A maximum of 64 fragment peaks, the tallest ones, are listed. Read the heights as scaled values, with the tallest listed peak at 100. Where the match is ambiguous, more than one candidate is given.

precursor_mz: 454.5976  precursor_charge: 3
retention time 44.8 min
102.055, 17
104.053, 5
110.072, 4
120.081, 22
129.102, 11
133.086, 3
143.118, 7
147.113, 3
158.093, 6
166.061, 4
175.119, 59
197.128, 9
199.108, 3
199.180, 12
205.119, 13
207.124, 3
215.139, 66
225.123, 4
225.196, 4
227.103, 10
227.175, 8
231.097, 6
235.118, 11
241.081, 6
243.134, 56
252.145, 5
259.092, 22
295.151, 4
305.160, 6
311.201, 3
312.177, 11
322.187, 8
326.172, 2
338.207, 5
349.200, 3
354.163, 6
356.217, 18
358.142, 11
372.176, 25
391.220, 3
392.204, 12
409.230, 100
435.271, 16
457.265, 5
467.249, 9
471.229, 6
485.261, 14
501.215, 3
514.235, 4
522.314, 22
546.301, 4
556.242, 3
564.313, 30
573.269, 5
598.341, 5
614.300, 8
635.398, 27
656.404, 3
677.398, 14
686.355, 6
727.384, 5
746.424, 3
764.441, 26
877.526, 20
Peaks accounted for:
ion	m/z
y1	175.119
y2	312.177
y3	409.230
y3²⁺	205.119
y4	522.314
y5	635.398
y6	764.441
y7	877.526
b2	243.134
b3	372.176
b4	485.261
b5	598.341
b6	727.384
y1-NH3	158.093
y2-NH3	295.151
y3-H2O	391.220
y3-NH3	392.204
y6-H2O	746.424
b2-H2O	225.123
b3-H2O	354.163
b4-H2O	467.249
a2	215.139
a4	457.265
internal IL-CO	199.180
internal PH-CO	207.124
internal IL	227.175
internal EE-CO	231.097
internal PH	235.118
internal EE-H2O	241.081
internal EE	259.092
internal EIL-H2O	338.207
internal EIL	356.217
immonium E	102.055
immonium H	110.072
Best hit: IEEILELLPHR [99%]
Calculated monoisotopic mass: 1360.7715 Da | Explained intensity: 74% | Neutral mass: 1360.771 Da

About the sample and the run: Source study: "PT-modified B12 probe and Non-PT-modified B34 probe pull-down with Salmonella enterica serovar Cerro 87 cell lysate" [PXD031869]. The sample was sourced from Salmonella enterica subsp. enterica serovar Cerro. The sample: strain: Cerro 87; material: cell lysate pull-down; medium: LB; treatment: PT-modified DNA probe B12 pull-down. Protein digestion was performed with trypsin. The data come from Q Exactive.